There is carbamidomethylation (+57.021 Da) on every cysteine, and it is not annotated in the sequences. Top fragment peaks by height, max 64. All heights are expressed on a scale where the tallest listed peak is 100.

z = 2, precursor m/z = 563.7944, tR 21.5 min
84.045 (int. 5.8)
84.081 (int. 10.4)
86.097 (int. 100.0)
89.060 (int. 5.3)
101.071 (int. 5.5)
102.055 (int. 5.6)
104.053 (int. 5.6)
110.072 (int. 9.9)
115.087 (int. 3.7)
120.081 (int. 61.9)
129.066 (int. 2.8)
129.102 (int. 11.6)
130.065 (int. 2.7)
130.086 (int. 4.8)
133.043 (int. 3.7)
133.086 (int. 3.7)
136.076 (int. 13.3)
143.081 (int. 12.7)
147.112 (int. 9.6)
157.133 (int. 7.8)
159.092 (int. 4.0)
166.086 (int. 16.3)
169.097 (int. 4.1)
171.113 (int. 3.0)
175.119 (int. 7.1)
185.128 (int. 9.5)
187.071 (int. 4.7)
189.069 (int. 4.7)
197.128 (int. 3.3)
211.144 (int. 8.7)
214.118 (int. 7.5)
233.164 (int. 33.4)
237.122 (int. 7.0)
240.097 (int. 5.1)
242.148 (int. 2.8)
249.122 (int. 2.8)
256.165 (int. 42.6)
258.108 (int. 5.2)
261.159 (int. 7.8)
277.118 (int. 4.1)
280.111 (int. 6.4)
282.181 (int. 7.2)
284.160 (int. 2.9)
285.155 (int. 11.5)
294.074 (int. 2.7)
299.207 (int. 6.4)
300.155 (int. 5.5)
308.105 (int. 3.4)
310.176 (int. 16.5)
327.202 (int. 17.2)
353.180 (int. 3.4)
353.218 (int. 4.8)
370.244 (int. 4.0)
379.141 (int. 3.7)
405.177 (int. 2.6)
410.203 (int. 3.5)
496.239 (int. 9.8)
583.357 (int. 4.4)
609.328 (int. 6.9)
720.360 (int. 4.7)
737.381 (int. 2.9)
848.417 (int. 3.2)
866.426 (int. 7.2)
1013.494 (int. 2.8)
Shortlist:
1. LFEQLGEYK [firm, 99%]
Mods: none
Molecular formula: C53H79N11O16
Calculated monoisotopic mass: 1125.5706 Da
Precursor mass error: +3.2 ppm
Cleavages seen: 7 of 8
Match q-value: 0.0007
Source protein: Albumin (ALB, P02768)
Organism: Homo sapiens
Neutral mass: 1125.574 Da
Peak assignments: 84.045 -> immonium E-H2O, 84.081 -> immonium K-NH3, 86.097 -> immonium L/I, 101.071 -> immonium Q, 102.055 -> immonium E, 120.081 -> immonium F, 129.102 -> y1-H2O, 130.086 -> y1-NH3, 136.076 -> immonium Y, 147.112 -> y1, 171.113 -> int LG, 187.071 -> int GE, 233.164 -> a2, 240.097 -> int EQ-H2O, 242.148 -> int QL, 249.122 -> int FE-CO, 258.108 -> int EQ, 261.159 -> b2, 277.118 -> int FE, 300.155 -> int LGE, 310.176 -> y2, 405.177 -> int FEQ, 496.239 -> y4, 609.328 -> y5, 720.360 -> y6-NH3, 737.381 -> y6, 848.417 -> y7-H2O, 866.426 -> y7, 1013.494 -> y8

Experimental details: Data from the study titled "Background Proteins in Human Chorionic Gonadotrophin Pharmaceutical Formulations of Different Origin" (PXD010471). Sample organism: Homo sapiens. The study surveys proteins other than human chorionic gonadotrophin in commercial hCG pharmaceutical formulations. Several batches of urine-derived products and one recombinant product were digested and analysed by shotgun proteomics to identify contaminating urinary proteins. The protease here was trypsin. Instrument = Q Exactive; fragmentation = HCD.